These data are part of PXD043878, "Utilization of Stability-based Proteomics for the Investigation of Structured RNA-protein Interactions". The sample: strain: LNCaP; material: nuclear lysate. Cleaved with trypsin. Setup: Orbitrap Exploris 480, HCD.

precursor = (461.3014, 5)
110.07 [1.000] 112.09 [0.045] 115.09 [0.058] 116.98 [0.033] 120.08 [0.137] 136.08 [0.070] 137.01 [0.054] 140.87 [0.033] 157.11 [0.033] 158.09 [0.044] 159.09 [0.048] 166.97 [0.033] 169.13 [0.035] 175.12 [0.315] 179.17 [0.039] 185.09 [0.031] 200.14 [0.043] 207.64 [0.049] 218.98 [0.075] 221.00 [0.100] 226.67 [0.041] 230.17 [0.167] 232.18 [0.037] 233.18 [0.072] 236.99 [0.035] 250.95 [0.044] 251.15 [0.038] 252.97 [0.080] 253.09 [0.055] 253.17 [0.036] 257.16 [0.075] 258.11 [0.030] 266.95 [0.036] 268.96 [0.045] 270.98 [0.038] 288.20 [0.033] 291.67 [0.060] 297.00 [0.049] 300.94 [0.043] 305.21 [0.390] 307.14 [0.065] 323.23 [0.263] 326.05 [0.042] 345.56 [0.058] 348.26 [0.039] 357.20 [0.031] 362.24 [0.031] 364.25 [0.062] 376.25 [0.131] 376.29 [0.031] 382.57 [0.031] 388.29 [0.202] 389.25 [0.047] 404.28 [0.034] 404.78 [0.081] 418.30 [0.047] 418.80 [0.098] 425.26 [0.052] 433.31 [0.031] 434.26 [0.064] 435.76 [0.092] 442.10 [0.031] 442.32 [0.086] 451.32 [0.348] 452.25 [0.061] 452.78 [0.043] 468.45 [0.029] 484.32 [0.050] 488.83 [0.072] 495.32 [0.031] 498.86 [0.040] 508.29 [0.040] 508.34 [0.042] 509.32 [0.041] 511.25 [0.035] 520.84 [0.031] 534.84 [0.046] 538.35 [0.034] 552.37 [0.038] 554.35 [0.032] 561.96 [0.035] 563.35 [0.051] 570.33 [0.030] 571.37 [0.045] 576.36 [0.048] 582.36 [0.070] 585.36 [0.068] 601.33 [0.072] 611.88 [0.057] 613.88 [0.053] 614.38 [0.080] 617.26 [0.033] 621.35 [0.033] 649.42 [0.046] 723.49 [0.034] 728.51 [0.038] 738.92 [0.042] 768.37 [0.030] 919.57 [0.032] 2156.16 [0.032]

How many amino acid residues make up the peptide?
9 residues in total.

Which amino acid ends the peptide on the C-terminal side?
Lysine, K.

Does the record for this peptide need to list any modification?
Yes, this peptide carries a TMTpro tag on the N-terminus, a TMTpro tag on K2, a TMTpro tag on K8 and a TMTpro tag on K9.

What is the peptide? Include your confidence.
1) [TMTpro]-VK[TMTpro]MTTHLK[TMTpro]K[TMTpro] (99%)

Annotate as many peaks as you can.
110.07 -> imm. H; 305.21 -> cleaved tag; 376.29 -> a1; 404.28 -> b1; 418.80 -> b2^2; 433.31 -> y1-H2O; 442.32 -> y2^2; 451.32 -> y1; 484.32 -> b3^2; 498.86 -> y3^2; 534.84 -> b4^2; 576.36 -> b5-H2O^2; 585.36 -> b5^2

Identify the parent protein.
Small ubiquitin-related modifier 1 (SUMO1, P63165), residues 38 to 46.

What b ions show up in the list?
b1, b2, b3, b4 and b5.

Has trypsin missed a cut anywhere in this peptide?
The number of missed sites is 2: after K2 and K8.